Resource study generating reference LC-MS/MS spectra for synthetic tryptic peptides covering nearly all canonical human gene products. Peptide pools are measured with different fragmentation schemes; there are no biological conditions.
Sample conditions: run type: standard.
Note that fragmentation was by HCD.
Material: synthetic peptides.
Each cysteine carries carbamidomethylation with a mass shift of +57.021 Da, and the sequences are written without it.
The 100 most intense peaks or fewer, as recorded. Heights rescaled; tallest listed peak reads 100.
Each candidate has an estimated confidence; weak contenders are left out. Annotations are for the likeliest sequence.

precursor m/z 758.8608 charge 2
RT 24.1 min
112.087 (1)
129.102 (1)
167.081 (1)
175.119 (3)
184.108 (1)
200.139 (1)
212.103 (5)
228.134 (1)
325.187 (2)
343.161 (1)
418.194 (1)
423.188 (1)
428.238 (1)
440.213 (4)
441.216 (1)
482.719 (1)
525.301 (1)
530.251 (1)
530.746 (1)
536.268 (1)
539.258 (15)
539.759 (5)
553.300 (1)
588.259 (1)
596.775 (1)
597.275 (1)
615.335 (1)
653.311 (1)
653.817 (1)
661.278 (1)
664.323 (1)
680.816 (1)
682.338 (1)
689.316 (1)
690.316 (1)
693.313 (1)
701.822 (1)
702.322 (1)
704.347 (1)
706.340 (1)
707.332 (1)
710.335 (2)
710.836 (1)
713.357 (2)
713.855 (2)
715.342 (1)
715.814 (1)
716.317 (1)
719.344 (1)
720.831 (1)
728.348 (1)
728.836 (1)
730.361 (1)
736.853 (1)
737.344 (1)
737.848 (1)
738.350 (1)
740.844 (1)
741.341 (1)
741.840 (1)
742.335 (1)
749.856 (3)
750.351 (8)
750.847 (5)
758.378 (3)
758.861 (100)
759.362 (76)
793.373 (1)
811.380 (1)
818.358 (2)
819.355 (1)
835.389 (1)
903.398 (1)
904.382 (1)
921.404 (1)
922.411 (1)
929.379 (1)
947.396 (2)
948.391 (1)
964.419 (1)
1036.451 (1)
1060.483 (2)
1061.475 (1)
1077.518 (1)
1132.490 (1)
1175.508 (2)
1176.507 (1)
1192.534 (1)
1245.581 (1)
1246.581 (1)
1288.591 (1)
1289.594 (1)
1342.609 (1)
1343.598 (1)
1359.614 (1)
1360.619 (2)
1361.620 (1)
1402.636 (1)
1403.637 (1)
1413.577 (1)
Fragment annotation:
y1 175.119
y5 706.340
y6 835.389
y6(2+) 418.194
y7 964.419
y7(2+) 482.719
y8 1077.518
y8(2+) 539.258
y9 1192.534
y9(2+) 596.775
y10(2+) 653.311
y11(2+) 710.335
b2 212.103
b3 325.187
b4 440.213
b5 553.300
b6 682.338
b7 811.380
b11 1342.609
y3-NH3 428.238
y4-NH3 588.259
y5-NH3 689.316
y6-NH3 818.358
y7-NH3 947.396
y8-NH3 1060.483
y8-H2O(2+) 530.251
y8-NH3(2+) 530.746
y9-NH3 1175.508
y10-NH3 1288.591
y11-NH3 1402.636
y11-NH3(2+) 701.822
b4-NH3 423.188
b5-NH3 536.268
b6-H2O 664.323
b7-H2O 793.373
a2 184.108
a5 525.301
prec-H2O(2+) 749.856
prec-NH3(2+) 750.351
prec(2+) 758.861
internal-NL-CO 200.139
internal-NL 228.134
internal-NLD 343.161
immonium R-NH3 112.087
b4 isotope 441.216
y8(2+) isotope 539.759
y9(2+) isotope 597.275
y10(2+) isotope 653.817
y5-NH3 isotope 690.316
y11-NH3(2+) isotope 702.322
y11(2+) isotope 710.836
prec-NH3(2+) isotope 750.847
prec(2+) isotope 759.362
y6-NH3 isotope 819.355
y9-NH3 isotope 1176.507
y10-NH3 isotope 1289.594
y11-NH3 isotope 1403.637
Candidates, best first:
* PNLDLEETCNRR [0.99]
PTMs: only the fixed ones; Formula: C60H101N21O23S; Measured neutral mass: 1515.707 Da; Order not fixed by the main ion series: T8-R11